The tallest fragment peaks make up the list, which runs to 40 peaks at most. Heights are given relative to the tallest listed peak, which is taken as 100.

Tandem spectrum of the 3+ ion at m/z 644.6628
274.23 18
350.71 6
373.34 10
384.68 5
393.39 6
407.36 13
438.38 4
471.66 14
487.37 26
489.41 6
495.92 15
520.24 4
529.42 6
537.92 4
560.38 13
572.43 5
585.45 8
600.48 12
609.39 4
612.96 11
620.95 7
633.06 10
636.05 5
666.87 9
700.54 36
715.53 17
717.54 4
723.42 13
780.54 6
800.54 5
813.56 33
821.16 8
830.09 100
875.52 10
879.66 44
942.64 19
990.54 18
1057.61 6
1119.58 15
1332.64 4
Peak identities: 274.23 -> y2 +VR; 373.34 -> y3 +V; 487.37 -> y4 +N; 600.48 -> y5 +L; 715.53 -> y6 +D; 875.52 -> y7 +C(cam); 438.38 -> y7(2+); 990.54 -> y8 +D; 495.92 -> y8(2+); 1119.58 -> y9 +E; 560.38 -> y9(2+); 585.45 -> b3 +(tmt)-QLN; 700.54 -> b4 +D; 813.56 -> b5 +I; 407.36 -> b5(2+); 942.64 -> b6 +E; 1057.61 -> b7 +D; 529.42 -> b7(2+); 609.39 -> b8(2+) +C(cam); 1332.64 -> b9 +D; 666.87 -> b9(2+); 723.42 -> b10(2+) +L; 780.54 -> b11(2+) +N; 830.09 -> b12(2+) +V; 879.66 -> b13(2+) +V; 821.16 -> b12-H2O(2+)
Potential peptides:
* (tmt)-QLNDIEDC(cam)DLNVVR	confident, 99%
Precursor mass error: +2.3 ppm
Share of listed intensity explained: 83%
Bond coverage: 11 of 13
Protein match: Proto-oncogene c-Rel (REL, Q04864)
Location: 136-149
Measured neutral mass: 1930.967 Da
Residues the ladder does not order: Q1-N3

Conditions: The sample is from Homo sapiens. Protein digestion was performed with trypsin. Mass spectrometer Orbitrap Fusion Lumos, fragmentation CID. Fragment tolerance: 0.5 m/z.